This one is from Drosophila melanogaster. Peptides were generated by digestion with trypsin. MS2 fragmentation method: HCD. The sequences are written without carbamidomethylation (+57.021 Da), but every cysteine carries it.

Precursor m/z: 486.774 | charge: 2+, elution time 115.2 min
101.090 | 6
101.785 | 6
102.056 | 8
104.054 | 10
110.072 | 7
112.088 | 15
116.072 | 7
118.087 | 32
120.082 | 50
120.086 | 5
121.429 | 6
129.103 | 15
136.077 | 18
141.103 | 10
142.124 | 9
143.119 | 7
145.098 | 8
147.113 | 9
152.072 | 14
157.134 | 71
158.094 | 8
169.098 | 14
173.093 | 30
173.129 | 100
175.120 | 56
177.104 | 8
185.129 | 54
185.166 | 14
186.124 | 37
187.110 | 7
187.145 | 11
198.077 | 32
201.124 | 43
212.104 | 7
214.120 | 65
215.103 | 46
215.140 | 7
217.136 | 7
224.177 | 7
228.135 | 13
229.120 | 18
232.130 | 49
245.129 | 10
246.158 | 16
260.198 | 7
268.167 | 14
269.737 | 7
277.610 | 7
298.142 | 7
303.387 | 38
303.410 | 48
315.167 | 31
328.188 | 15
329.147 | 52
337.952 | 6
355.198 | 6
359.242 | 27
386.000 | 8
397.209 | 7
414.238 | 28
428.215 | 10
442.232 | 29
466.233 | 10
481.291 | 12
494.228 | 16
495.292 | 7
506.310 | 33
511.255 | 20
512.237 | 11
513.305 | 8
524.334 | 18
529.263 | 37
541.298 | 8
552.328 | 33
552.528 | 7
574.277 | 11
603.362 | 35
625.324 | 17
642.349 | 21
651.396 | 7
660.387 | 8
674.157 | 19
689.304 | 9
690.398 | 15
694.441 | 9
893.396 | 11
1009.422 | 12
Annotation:
118.09: y_1
232.13: y_2
201.12: b_2
315.17: b_3
414.24: b_4
529.26: b_5
642.35: b_6
214.12: y_2-H2O
215.10: y_2-NH3
541.30: y_5-H2O
298.14: b_3-NH3
397.21: b_4-NH3
511.26: b_5-H2O
512.24: b_5-NH3
625.32: b_6-NH3
173.13: a_2
328.19: int. VDI
329.15: int. NVD
442.23: int. LNVD
Shortlist:
#1 SLNVDIVNV (very high)
Elemental formula: C42H73N11O15
Bond coverage: 7 of 8
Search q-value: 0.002
Organism: Drosophila melanogaster
Order not fixed by the main ion series: S1-L2